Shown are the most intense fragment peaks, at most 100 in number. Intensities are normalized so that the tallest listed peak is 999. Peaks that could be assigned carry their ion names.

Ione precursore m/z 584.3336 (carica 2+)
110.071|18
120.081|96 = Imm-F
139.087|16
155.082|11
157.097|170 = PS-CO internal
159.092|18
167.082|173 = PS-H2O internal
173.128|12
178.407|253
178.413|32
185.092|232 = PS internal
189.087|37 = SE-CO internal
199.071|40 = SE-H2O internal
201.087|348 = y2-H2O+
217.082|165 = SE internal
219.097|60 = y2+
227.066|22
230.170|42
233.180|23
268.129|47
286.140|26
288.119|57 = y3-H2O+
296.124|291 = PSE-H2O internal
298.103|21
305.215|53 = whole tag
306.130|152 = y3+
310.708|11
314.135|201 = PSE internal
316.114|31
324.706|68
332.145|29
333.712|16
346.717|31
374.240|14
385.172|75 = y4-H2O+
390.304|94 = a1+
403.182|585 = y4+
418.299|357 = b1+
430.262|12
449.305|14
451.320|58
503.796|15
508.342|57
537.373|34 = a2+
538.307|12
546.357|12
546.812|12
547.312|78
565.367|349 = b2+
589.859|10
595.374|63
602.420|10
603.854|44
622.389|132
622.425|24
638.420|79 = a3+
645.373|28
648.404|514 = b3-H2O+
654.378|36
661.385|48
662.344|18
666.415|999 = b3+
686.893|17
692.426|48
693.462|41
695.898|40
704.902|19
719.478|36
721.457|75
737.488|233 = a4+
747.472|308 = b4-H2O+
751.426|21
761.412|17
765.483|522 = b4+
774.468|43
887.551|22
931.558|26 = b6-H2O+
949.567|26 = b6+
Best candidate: (tmtpro)-LFTVPSEA
Posterior probability: 99%
Precursor error: +1.6 ppm | Backbone bonds with an ion: 6 of 7 | From protein: ATP synthase mitochondrial F1 complex assembly factor 2 (ATPAF2, Q8N5M1) | Location: 78-85 | Protein's organism: Homo sapiens | Specificity: one end was not made by the enzyme | Order taken from the database: E7-A8

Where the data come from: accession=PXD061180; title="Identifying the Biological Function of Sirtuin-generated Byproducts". The sample was prepared from Homo sapiens. Sample details: strain: HCT116; material: cell lysate; extract: soluble fraction after 48-58 °C heat gradient; multiplexed treatments: water control, O-acetyl-ADP-ribose, ADP-ribose, nicotinamide, NAD, AMP (1 mM each). For digestion, trypsin was used. MS instrument: Orbitrap Fusion Lumos | fragmentation: HCD.